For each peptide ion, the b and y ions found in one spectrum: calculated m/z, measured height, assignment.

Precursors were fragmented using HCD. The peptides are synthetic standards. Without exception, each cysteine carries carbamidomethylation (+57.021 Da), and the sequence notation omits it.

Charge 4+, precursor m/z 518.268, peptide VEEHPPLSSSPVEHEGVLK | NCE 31
147.1128: 26 <y1>
228.1343: 2 <y6 3+>
229.1183: 20 <b2>
260.1969: 14 <y2>
296.6399: 2 <b5 2+>
336.5222: 4 <y9 3+>
341.6978: 14 <y6 2+>
345.1663: 3 <b6 2+>
401.7083: 5 <b7 2+>
406.2191: 6 <y7 2+>
416.2867: 7 <y4>
445.2243: 6 <b8 2+>
455.7533: 2 <y8 2+>
461.2489: 2 <y13 3+>
493.5998: 7 <y14 3+>
495.2198: 19 <b4>
504.2797: 74 <y9 2+>
525.9507: 61 <y15 3+>
545.3293: 11 <y5>
547.7957: 20 <y10 2+>
571.6370: 13 <y16 3+>
580.7828: 3 <b11 2+>
591.3117: 13 <y11 2+>
592.2725: 9 <b5>
614.6512: 16 <y17 3+>
634.8277: 31 <y12 2+>
657.6655: 66 <y18 3+>
682.3882: 21 <y6>
689.3253: 6 <b6>
691.3698: 6 <y13 2+>
739.8961: 16 <y14 2+>
788.4225: 100 <y15 2+>
802.4094: 9 <b7>
811.4308: 25 <y7>
856.3997: 9 <b16 2+>
889.4414: 4 <b8>
905.9340: 5 <b17 2+>
910.4993: 8 <y8>
1007.5520: 15 <y9>
1094.5841: 3 <y10>
1160.5582: 2 <b11>

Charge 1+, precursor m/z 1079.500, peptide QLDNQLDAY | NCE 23
357.1768: 6 <b3>
471.2198: 20 <b4>
599.2784: 29 <b5>
712.3624: 46 <b6>
827.3893: 60 <b7>
898.4265: 100 <b8>

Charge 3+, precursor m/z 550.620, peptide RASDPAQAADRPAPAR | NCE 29
175.1190: 11 <y1>
334.2036: 24 <y6 2+>
363.6801: 3 <b7 2+>
430.2045: 55 <b4>
511.2987: 9 <y5>
570.2812: 7 <b11 2+>
598.2944: 6 <b6>
610.8284: 100 <y12 2+>
654.3262: 3 <b13 2+>
667.3998: 2 <y6>
726.3529: 5 <b7>
738.3711: 14 <b15 2+>
747.3764: 8 <y15 2+>
983.4541: 9 <b10>

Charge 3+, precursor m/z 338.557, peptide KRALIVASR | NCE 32
175.1190: 100 <y1>
262.1510: 12 <y2>
285.2033: 4 <b2>
333.1881: 49 <y3>
356.2405: 6 <b3>
432.2565: 44 <y4>
469.3245: 18 <b4>
545.3406: 6 <y5>
582.4086: 7 <b5>

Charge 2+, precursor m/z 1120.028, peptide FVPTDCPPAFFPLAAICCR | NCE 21
175.1190: 1 <y1>
247.1441: 1 <b2>
335.1496: 1 <y2>
445.2445: 1 <b4>
495.1802: 4 <y3>
560.2715: 2 <b5>
608.2643: 2 <y4>
679.3015: 2 <y5>
720.3021: 10 <b6>
750.3386: 2 <y6>
760.3810: 12 <y13 2+>
817.3549: 1 <b7>
840.3964: 6 <y14 2+>
914.4077: 1 <b8>
960.4753: 10 <y8>
985.4448: 2 <b9>
996.9601: 100 <y17 2+>
1046.4943: 1 <y18 2+>
1107.5438: 7 <y9>
1132.5132: 3 <b10>
1254.6122: 3 <y10>
1279.5817: 4 <b11>
1325.6493: 1 <y11>
1422.7020: 2 <y12>
1489.7184: 1 <b13>
1519.7549: 12 <y13>
1560.7555: 2 <b14>
1631.7926: 1 <b15>
1679.7855: 2 <y14>
1744.8767: 1 <b16>
1794.8124: 1 <y15>

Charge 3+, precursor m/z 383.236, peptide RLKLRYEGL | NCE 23
132.1019: 13 <y1>
189.1234: 6 <y2>
256.1894: 1 <b4 2+>
270.1924: 2 <b2>
334.2399: 2 <b5 2+>
398.2874: 2 <b3>
415.7716: 2 <b6 2+>
480.2929: 25 <b7 2+>
508.8036: 100 <b8 2+>
637.3304: 2 <y5>
750.4145: 1 <y6>

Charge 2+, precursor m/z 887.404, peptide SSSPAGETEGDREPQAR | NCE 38
175.0713: 6 <b2>
175.1190: 47 <y1>
246.1561: 9 <y2>
262.1034: 3 <b3>
359.1561: 3 <b4>
374.2146: 1 <y3>
430.1932: 3 <b5>
464.7334: 42 <y8 2+>
471.2674: 100 <y4>
487.2147: 1 <b6>
529.2547: 5 <y9 2+>
579.7785: 35 <y10 2+>
600.3100: 26 <y5>
616.2573: 4 <b7>
644.2998: 3 <y11 2+>
672.8105: 7 <y12 2+>
708.3291: 3 <y13 2+>
717.3050: 1 <b8>
756.4111: 24 <y6>
756.8555: 33 <y14 2+>
800.3715: 12 <y15 2+>
843.8875: 3 <y16 2+>
846.3476: 3 <b9>
928.4595: 5 <y8>
1018.3960: 2 <b11>
1158.5498: 1 <y10>
1174.4971: 7 <b12>
1303.5397: 17 <b13>
1528.6510: 1 <b15>
1599.6881: 4 <b16>

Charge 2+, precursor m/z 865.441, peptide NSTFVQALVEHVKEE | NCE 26
148.0604: 21 <y1>
202.0822: 43 <b2>
277.1030: 12 <y2>
303.1299: 35 <b3>
405.1980: 93 <y3>
435.2218: 5 <y7 2+>
450.1983: 48 <b4>
504.2664: 32 <y4>
549.2667: 48 <b5>
591.3117: 5 <y10 2+>
640.8459: 15 <y11 2+>
641.3253: 58 <y5>
677.3253: 20 <b6>
714.3801: 32 <y12 2+>
748.3624: 27 <b7>
764.9039: 60 <y13 2+>
770.3679: 67 <y6>
791.9149: 86 <b14 2+>
808.4199: 26 <y14 2+>
861.4465: 26 <b8>
869.4363: 73 <y7>
960.5149: 15 <b9>
982.5204: 54 <y8>
1053.5575: 83 <y9>
1089.5575: 8 <b10>
1181.6161: 100 <y10>
1226.6165: 18 <b11>
1280.6844: 79 <y11>
1325.6848: 40 <b12>
1427.7529: 34 <y12>
1453.7798: 8 <b13>
1528.8005: 9 <y13>

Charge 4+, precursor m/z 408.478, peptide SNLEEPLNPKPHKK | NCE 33
147.1128: 44 <y1>
202.0822: 79 <b2>
275.2078: 20 <y2>
315.1663: 24 <b3>
319.2108: 6 <y5 2+>
353.5538: 32 <y9 3+>
367.7372: 61 <y6 2+>
412.2667: 5 <y3>
424.7587: 61 <y7 2+>
444.2089: 22 <b4>
481.3007: 19 <y8 2+>
509.3195: 83 <y4>
529.8271: 100 <y9 2+>
573.2515: 14 <b5>
594.3484: 7 <y10 2+>
658.8697: 9 <y11 2+>
670.3043: 6 <b6>
734.4672: 38 <y6>
848.5101: 16 <y7>

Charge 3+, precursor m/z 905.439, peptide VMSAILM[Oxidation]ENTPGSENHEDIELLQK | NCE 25
147.1128: 24 <y1>
231.1162: 33 <b2>
275.1714: 62 <y2>
318.1482: 25 <b3>
388.2554: 58 <y3>
389.1853: 37 <b4>
501.3395: 69 <y4>
502.2694: 33 <b5>
804.8969: 90 <y14 2+>
855.4207: 46 <y15 2+>
912.4421: 30 <y16 2+>
976.9634: 73 <y17 2+>
1050.4811: 100 <y18 2+>
1107.0232: 95 <y19 2+>
1163.5652: 30 <y20 2+>
1242.5997: 38 <y22 2+>

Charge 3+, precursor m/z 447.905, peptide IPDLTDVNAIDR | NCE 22
175.1190: 29 <y1>
211.1441: 12 <b2>
290.1459: 93 <y2>
294.6586: 21 <y5 2+>
403.2299: 100 <y3>
474.2671: 95 <y4>
588.3100: 76 <y5>
655.3297: 64 <b6>
754.3981: 17 <b7>
868.4411: 14 <b8>

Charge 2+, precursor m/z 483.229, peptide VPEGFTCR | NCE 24
175.1190: 1 <y1>
197.1284: 4 <b2>
292.1365: 1 <y4 2+>
326.1711: 2 <b3>
335.1496: 1 <y2>
383.1925: 1 <b4>
385.1685: 1 <y6 2+>
433.6949: 100 <y7 2+>
436.1973: 2 <y3>
530.2609: 1 <b5>
583.2657: 2 <y4>
631.3086: 1 <b6>
640.2872: 10 <y5>
769.3298: 13 <y6>
866.3825: 7 <y7>

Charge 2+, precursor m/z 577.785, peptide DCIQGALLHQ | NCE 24
147.0764: 6 <y1>
276.0649: 100 <b2>
284.1353: 22 <y2>
383.7140: 2 <y7 2+>
389.1489: 39 <b3>
397.2194: 14 <y3>
440.2560: 13 <y8 2+>
504.7502: 1 <b9 2+>
510.3035: 25 <y4>
517.2075: 17 <b4>
520.2713: 5 <y9 2+>
574.2290: 5 <b5>
581.3406: 11 <y5>
638.3621: 85 <y6>
645.2661: 11 <b6>
758.3502: 5 <b7>
766.4206: 63 <y7>
871.4342: 4 <b8>
879.5047: 39 <y8>
1008.4931: 4 <b9>

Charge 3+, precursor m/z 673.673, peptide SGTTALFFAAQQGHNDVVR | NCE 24
145.0608: 3 <b2>
175.1190: 6 <y1>
246.1084: 10 <b3>
274.1874: 2 <y2>
347.1561: 2 <b4>
373.2558: 4 <y3>
418.1932: 14 <b5>
488.2827: 2 <y4>
526.7653: 5 <y9 2+>
531.2773: 10 <b6>
562.2838: 17 <y10 2+>
597.8024: 24 <y11 2+>
602.3256: 5 <y5>
671.3365: 63 <y12 2+>
678.3457: 4 <b7>
739.3846: 3 <y6>
744.8707: 100 <y13 2+>
796.4060: 10 <y7>
801.4128: 76 <y14 2+>
825.4141: 11 <b8>
836.9313: 44 <y15 2+>
887.4552: 37 <y16 2+>
924.4646: 6 <y8>
937.9790: 4 <y17 2+>
1123.5603: 3 <y10>